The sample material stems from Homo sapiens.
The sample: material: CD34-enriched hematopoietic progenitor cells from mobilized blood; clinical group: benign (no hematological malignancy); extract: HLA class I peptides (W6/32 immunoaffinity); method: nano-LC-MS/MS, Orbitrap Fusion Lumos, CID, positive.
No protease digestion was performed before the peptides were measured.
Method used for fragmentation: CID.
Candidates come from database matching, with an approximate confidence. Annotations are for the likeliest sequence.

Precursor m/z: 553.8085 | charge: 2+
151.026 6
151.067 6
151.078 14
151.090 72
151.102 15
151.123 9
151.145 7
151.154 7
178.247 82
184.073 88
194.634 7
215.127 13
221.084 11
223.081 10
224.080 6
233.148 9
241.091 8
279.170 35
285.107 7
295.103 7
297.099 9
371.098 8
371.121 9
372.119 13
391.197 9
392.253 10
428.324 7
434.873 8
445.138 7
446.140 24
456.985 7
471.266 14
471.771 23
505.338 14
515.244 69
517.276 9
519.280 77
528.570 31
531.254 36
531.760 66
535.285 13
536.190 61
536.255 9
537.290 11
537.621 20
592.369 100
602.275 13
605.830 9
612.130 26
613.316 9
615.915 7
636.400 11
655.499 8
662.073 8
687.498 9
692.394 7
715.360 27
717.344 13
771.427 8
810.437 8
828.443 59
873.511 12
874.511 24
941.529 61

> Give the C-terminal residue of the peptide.
F (phenylalanine).

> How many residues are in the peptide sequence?
10 residues long.

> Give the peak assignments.
279.17 is y2 | 392.25 is y3 | 505.34 is y4 | 592.37 is y5 | 515.24 is b5 | 602.28 is b6 | 715.36 is b7 | 828.44 is b8 | 941.53 is b9 | 810.44 is b8-H2O

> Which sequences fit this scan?
TENGLSLILF
Estimated confidence: firm

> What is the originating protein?
Spatacsin (SPG11, Q96JI7), residues 485 to 494.

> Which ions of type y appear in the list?
y2, y3, y4 and y5.